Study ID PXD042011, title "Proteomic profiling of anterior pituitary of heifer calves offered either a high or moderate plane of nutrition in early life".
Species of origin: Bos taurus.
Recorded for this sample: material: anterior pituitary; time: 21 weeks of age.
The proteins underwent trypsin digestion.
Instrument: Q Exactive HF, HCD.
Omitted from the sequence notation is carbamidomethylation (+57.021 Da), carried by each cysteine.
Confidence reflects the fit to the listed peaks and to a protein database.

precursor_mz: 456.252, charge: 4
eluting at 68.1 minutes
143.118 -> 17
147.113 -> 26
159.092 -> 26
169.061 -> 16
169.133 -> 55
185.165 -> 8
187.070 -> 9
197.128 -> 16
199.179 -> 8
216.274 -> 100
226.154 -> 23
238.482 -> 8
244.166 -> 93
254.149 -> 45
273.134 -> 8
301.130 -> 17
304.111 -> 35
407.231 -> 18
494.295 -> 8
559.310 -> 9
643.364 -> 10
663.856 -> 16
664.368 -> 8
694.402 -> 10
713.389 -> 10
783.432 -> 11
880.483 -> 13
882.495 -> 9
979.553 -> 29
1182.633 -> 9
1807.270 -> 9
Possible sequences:
1) EGIPVMRPLWVHYPK (0.99)
Modifications: none
Chemical formula: C87H132N22O19S
Share of listed intensity explained: 41%
Backbone bonds with an ion: 9 of 14
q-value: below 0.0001
Protein: Neutral alpha-glucosidase AB (GANAB, F1N6Y1)
Protein's organism: Bos taurus
Observed mass: 1820.979 Da
Residues whose order the peaks leave open: E1-G2, I3-P4, M6-R7, L9-W10, V11-H12
Annotated peaks:
143.118 -> 17 ?
147.113 -> 26 y1
159.092 -> 26 immonium W
169.061 -> 16 b2-18
169.133 -> 55 ?
185.165 -> 8 ?
187.070 -> 9 b2
197.128 -> 16 ?
199.179 -> 8 ?
216.274 -> 100 ?
226.154 -> 23 y2-18
238.482 -> 8 ?
244.166 -> 93 y2
254.149 -> 45 ?
273.134 -> 8 ?
301.130 -> 17 ?
304.111 -> 35 ?
407.231 -> 18 y3
494.295 -> 8 ?
559.310 -> 9 ?
643.364 -> 10 y5
663.856 -> 16 y10(2+)
664.368 -> 8 ?
694.402 -> 10 int(PVMRPL)
713.389 -> 10 y11(2+)
783.432 -> 11 b7
880.483 -> 13 b8
882.495 -> 9 ?
979.553 -> 29 ?
1182.633 -> 9 ?
1807.270 -> 9 ?